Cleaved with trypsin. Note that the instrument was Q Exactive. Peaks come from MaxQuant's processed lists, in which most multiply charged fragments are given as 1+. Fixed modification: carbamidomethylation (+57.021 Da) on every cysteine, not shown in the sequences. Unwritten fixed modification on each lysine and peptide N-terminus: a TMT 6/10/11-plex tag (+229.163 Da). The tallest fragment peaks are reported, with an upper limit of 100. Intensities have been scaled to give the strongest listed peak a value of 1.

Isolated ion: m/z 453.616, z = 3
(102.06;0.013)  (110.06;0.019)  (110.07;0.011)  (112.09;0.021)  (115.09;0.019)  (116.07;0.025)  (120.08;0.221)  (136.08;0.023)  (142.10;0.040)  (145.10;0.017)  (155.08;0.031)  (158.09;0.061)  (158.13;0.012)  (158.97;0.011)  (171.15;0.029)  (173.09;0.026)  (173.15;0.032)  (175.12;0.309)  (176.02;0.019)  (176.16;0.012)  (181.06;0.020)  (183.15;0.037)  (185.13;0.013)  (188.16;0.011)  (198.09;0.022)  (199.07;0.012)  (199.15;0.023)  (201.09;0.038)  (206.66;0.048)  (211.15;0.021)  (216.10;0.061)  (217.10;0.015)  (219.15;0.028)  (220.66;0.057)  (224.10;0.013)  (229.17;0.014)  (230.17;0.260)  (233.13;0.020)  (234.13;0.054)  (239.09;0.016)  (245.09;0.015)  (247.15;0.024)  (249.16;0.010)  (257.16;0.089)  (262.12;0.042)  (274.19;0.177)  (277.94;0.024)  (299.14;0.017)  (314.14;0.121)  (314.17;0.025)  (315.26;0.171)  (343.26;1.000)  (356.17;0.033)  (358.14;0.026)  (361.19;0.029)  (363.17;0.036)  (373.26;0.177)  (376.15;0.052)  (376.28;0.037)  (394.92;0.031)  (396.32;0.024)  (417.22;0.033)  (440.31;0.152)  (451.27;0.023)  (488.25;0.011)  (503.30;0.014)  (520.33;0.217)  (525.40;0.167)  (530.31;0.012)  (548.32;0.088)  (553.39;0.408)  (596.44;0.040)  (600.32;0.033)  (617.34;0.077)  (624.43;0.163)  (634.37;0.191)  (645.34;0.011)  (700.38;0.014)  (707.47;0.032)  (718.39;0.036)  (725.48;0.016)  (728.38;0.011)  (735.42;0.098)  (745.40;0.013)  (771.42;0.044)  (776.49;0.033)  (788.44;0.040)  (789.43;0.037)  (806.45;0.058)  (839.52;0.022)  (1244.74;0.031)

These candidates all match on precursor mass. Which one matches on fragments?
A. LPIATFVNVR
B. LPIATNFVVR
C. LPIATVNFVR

B, which is LPIATNFVVR.

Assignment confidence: confident, 99%
Explained peaks: {"y1": 175.12, "y2": 274.19, "y3": 373.26, "y4": 520.33, "y5": 634.37, "y6": 735.42, "y7": 806.45, "b1": 343.26, "b2": 440.31, "b3": 553.39, "b4": 624.43, "b5": 725.48, "b6": 839.52, "y1-17": 158.09, "y2-17": 257.16, "y4-17": 503.30, "y5-17": 617.34, "y6-17": 718.39, "y7-18": 788.44, "y7-17": 789.43, "y8-18^2+": 451.27, "b5-18": 707.47, "a1": 315.26, "a3": 525.40, "a4": 596.44, "int(AT-28)": 145.10, "int(AT-18)": 155.08, "int(VV-28)": 171.15, "int(AT)": 173.09, "int(PI-28)": 183.15, "int(IA)": 185.13, "int(TN-18)": 198.09, "int(VV)": 199.15, "int(PI)": 211.15, "int(TN)": 216.10, "int(FV-28)": 219.15, "int(NF-28)": 234.13, "int(FV)": 247.15, "int(NF)": 262.12, "int(NFV)": 361.19, "int(TNF)": 363.17, "R-17 immonium": 112.09, "F immonium": 120.08, "tag ion": 230.17}